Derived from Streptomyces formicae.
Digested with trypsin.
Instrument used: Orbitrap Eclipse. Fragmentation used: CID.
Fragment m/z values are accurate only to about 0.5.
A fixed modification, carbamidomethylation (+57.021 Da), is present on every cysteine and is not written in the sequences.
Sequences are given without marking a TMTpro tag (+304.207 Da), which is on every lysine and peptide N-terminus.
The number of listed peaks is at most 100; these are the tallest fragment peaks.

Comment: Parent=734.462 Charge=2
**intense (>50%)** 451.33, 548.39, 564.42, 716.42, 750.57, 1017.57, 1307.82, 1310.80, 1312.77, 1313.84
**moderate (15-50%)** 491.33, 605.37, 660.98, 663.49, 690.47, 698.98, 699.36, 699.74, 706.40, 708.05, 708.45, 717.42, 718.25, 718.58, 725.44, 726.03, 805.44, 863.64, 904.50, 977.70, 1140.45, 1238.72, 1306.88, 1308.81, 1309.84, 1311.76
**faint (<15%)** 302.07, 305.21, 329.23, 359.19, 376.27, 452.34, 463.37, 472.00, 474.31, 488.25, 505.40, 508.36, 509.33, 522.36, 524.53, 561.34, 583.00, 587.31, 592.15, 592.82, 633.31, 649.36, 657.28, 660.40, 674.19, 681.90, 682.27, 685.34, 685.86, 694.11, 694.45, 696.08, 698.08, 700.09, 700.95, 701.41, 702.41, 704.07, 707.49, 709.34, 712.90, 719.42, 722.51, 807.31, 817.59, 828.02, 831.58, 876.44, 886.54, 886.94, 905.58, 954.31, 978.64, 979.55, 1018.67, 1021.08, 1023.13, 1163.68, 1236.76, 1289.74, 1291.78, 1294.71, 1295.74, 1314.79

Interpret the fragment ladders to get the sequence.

Converting the precursor at m/z 734.462 (2+) to neutral mass gives 1466.909 Da.

y series from the C-terminal end, starting value H2O + H+ (19.018):
y1 451.33: +432.31 = K(+304.21)
y2 564.42: +113.09 = L/I
y3 663.49: +99.07 = V
y4 750.57: +87.08 = S
y5 863.64: +113.07 = L/I
y6 977.70: +114.06 = N
Difference between MH+ and the last y ion: 490.22 = W with the terminal +304.21

From a start of one proton (1.007), the b ions read from the N-terminal end:
b1 491.33: +490.32 = W with the terminal +304.21
b2 605.37: +114.04 = N
b4 805.44: +200.07 = a gap consistent with A + E, or L/I + S, or T + V
b5 904.50: +99.06 = V
b6 1017.57: +113.07 = L/I
From the last b ion to the whole peptide (MH+, less water): 432.34 = K(+304.21)

We match the spectrum to WNISVLK, calculated mass 1466.911 Da. Caveat: nothing in these steps tells L from I.

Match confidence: 99%
What each peak is: 451.33 is y1, 452.34 is y1+i, 463.37 is a1, 491.33 is b1, 564.42 is y2, 587.31 is b2-H2O, 605.37 is b2, 663.49 is y3, 690.47 is a3, 701.41 is b3-NH3, 725.44 is p-H2O^2, 750.57 is y4, 805.44 is b4, 863.64 is y5, 886.54 is b5-H2O, 904.50 is b5, 905.58 is b5+i, 977.70 is y6, 978.64 is y6+i, 1017.57 is b6, 1018.67 is b6+i